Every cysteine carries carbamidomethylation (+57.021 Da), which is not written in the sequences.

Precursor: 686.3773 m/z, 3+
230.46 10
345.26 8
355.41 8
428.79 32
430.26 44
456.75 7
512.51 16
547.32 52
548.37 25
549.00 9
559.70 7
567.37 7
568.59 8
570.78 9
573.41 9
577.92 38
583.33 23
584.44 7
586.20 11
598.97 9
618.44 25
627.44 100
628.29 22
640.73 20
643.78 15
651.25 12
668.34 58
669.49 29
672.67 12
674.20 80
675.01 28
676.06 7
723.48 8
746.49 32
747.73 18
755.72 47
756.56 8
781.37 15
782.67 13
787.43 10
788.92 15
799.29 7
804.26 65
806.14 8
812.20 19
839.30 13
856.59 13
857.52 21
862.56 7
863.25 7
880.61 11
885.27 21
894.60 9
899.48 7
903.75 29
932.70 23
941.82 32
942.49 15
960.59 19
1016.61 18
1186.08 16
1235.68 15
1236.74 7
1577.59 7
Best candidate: EKGKNELLELVQETTGLR (very strong)
PTMs: none
Molecular formula: C88H153N25O31
Mass error: -3.1 ppm
Bond coverage: 7 of 17
Protein's organism: Trichococcus patagoniensis
Stretches of unproven order: E1-L8, Q12-E13, G16-L17
Identified fragments: 345.26 = y3; 456.75 = b8 2+; 512.51 = b9-H2O 2+; 547.32 = y5; 548.37 = y5 13C; 573.41 = y10 2+; 577.92 = b10 2+; 618.44 = b11-H2O 2+; 627.44 = b11 2+; 668.34 = b6-H2O; 669.49 = b6-H2O 13C; 755.72 = b13 2+; 781.37 = b7-H2O; 787.43 = y7-NH3; 804.26 = y7; 863.25 = y15-H2O 2+; 894.60 = b8-H2O; 941.82 = b17 2+; 1016.61 = y9; 1235.68 = b11-H2O; 1236.74 = b11-H2O 13C

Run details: The biological material was derived from Trichococcus patagoniensis. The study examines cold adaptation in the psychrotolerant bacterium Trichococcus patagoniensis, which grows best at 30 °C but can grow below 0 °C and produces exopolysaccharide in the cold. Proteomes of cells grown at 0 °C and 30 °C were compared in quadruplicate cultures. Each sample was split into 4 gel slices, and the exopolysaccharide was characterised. Experimental condition: strain: DSM 18806T; material: cells; treatment: growth at 30 °C; extract: French press lysate, in-gel tryptic digest; fraction: gel slice c. The sample was digested using trypsin. The measurements used LTQ Orbitrap as the mass spectrometer and CID for fragmentation. MS2 resolution: low (0.5 m/z tolerance).